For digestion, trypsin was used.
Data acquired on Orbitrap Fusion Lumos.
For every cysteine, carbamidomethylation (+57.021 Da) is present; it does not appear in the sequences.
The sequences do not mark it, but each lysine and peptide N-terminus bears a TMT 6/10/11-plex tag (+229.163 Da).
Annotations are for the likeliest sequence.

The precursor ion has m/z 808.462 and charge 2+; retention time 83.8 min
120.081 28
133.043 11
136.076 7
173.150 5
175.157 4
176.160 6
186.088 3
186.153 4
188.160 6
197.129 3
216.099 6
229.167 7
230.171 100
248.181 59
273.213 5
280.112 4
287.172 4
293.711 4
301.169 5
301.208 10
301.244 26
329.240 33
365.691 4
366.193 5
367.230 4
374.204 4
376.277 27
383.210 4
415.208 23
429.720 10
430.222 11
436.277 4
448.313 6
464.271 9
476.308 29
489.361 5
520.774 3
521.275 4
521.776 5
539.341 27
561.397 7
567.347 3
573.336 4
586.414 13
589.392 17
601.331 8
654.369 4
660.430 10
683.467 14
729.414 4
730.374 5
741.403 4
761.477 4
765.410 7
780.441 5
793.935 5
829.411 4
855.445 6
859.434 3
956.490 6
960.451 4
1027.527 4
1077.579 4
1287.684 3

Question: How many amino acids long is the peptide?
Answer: 10 residues long.

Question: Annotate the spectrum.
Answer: 376.277 is y1 | 539.341 is y2 | 654.369 is y3 | 741.403 is y4 | 855.445 is y5 | 956.490 is y6 | 1027.527 is y7 | 1287.684 is y9 | 329.240 is b1 | 476.308 is b2 | 589.392 is b3 | 660.430 is b4 | 761.477 is b5 | 1077.579 is b8 | 301.244 is a1 | 448.313 is a2 | 561.397 is a3 | 120.081 is imm. F | 136.076 is imm. Y | 230.171 is tag ion

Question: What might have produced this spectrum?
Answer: VFLATNSDYK [99%]